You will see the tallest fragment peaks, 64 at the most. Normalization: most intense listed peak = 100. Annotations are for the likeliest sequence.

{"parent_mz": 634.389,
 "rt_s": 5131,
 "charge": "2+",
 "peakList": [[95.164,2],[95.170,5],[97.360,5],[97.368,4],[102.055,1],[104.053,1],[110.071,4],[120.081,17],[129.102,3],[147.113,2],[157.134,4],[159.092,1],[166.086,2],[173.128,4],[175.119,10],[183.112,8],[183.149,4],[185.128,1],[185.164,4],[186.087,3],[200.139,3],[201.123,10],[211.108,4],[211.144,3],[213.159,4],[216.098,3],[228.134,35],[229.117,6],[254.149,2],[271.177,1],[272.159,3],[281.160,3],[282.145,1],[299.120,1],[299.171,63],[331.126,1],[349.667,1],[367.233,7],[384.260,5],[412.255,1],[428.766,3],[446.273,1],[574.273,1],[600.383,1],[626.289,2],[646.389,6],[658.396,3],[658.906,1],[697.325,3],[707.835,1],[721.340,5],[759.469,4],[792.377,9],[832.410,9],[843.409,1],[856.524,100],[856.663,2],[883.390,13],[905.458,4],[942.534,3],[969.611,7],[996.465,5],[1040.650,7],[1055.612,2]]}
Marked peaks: 175.119: y(1); 446.273: y(4); 646.389: y(6); 759.469: y(7); 856.524: y(8); 428.766: y(8)^2; 969.611: y(9); 1040.650: y(10); 228.134: b(2); 299.171: b(3); 412.255: b(4); 211.108: b(2)-17; 281.160: b(3)-18; 282.145: b(3)-17; 200.139: a(2); 271.177: a(3); 384.260: a(4); 157.134: int AL-28; 173.128: int LS-28; 183.112: int LS-18; 183.149: int LP-28; 185.128: int AL; 186.087: int NA; 201.123: int LS; 211.144: int LP; 254.149: int LSA-18; 272.159: int LSA
Possible identities:
  LNALPLSLSALR: 99%
PTMs: none; Calculated mass: 1266.7660 Da; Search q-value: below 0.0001; From protein: Exodeoxyribonuclease 7 large subunit (xseA, A1B9A0); Location: 349-360; Taxon: Paracoccus denitrificans; Observed mass: 1266.763 Da; Order taken from the database: L1-N2, S7-L8, S9-L11
Probable second peptide in the scan: ARPDADAADLLAFFHDR, charge 3, m/z 634.31; its peaks: 574.273: y(4); 626.289: b(6); 697.325: b(7); 721.340: y(5); 792.377: y(6); 883.390: b(9); 905.458: y(7)

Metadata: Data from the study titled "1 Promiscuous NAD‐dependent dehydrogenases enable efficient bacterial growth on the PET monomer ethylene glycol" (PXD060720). The biological source of the sample is Paracoccus denitrificans SD1. Conditions of this sample: material: cells. Proteolytic enzyme: trypsin. The fragmentation method was HCD, and the measurements were made on Orbitrap Exploris 480.